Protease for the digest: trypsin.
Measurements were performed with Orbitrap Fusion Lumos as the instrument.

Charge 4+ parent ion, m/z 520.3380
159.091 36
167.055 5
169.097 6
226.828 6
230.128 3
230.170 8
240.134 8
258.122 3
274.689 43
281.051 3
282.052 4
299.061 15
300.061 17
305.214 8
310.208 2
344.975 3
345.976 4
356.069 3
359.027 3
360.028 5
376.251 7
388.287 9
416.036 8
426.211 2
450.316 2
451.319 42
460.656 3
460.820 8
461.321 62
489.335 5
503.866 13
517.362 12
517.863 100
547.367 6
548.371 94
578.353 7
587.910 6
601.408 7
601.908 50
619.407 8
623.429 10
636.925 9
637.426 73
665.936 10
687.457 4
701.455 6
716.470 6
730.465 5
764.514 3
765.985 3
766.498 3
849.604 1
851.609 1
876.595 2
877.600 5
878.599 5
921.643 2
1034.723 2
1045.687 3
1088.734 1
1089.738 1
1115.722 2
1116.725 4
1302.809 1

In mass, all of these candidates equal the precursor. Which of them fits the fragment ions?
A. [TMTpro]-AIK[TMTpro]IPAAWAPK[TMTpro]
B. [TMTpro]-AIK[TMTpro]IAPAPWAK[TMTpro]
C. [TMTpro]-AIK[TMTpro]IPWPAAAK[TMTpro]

A
Matched b and y ions by option: 15 for A, 9 for B and 7 for C.

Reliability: 0.99
Identified fragments: 159.091 imm W, 169.097 PA internal, 230.128 AW-CO internal, 240.134 PAA internal, 258.122 AW internal, 274.689 y2^2+, 305.214 cleaved tag, 310.208 y3^2+, 376.251 b1, 426.211 PAAW internal, 451.319 y1, 461.321 b3^2+, 489.335 b2, 517.863 b4^2+, 548.371 y2, 601.908 b6^2+, 619.407 y3, 637.426 b7^2+, 730.465 b8^2+, 765.985 b9^2+, 921.643 b3, 1034.723 b4